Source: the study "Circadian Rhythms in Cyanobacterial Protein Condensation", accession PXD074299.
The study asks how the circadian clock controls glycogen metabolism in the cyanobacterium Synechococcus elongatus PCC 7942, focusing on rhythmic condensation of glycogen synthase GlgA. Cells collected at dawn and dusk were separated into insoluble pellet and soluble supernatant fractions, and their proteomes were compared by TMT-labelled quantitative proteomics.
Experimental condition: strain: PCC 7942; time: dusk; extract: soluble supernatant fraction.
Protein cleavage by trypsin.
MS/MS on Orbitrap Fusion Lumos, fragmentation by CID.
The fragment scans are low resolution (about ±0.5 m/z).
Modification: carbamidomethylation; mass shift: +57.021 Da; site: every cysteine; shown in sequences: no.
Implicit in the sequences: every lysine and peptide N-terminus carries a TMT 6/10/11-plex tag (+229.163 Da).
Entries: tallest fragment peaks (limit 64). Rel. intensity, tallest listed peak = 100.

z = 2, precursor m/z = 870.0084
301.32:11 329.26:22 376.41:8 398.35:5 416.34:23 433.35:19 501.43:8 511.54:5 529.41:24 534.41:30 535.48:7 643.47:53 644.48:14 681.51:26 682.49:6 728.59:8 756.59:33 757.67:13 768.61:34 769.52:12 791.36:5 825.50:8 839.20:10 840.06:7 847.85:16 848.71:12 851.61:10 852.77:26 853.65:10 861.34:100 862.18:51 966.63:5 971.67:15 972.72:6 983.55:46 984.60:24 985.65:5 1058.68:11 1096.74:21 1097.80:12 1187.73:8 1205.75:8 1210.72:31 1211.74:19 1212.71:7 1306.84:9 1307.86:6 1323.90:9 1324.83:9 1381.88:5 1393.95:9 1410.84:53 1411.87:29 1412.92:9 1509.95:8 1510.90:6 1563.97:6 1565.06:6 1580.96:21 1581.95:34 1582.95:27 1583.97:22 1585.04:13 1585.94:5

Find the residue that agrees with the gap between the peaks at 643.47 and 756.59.
The match is leucine or isoleucine (L/I): gap 113.12, residue mass 113.08.

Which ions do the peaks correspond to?
376.41 [y1]; 433.35 [y2]; 534.41 [y3]; 681.51 [y4]; 768.61 [y5]; 983.55 [y7]; 1096.74 [y8]; 1210.72 [y9]; 1323.90 [y10]; 1410.84 [y11]; 329.26 [b1]; 416.34 [b2]; 529.41 [b3]; 643.47 [b4]; 756.59 [b5]; 971.67 [b7]; 1058.68 [b8]; 1205.75 [b9]; 1306.84 [b10]; 851.61 [y6-H2O]; 966.63 [y7-NH3]; 398.35 [b2-H2O]; 511.54 [b3-H2O]; 1187.73 [b9-H2O]; 301.32 [a1]; 501.43 [a3]; 728.59 [a5]; 861.34 [p-H2O++]; 535.48 [y3 13C]; 644.48 [b4 13C]; 682.49 [y4 13C]; 757.67 [b5 13C]; 769.52 [y5 13C]; 972.72 [b7 13C]; 984.60 [y7 13C]; 1097.80 [y8 13C]; 1211.74 [y9 13C]; 1307.86 [b10 13C]; 1411.87 [y11 13C]

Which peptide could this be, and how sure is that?
VSLNLNTSFTGK
Probability correct: 99%

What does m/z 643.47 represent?
m/z 643.47: b4, the first 4 residues (VSLN), charge 1+.

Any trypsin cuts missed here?
No, none.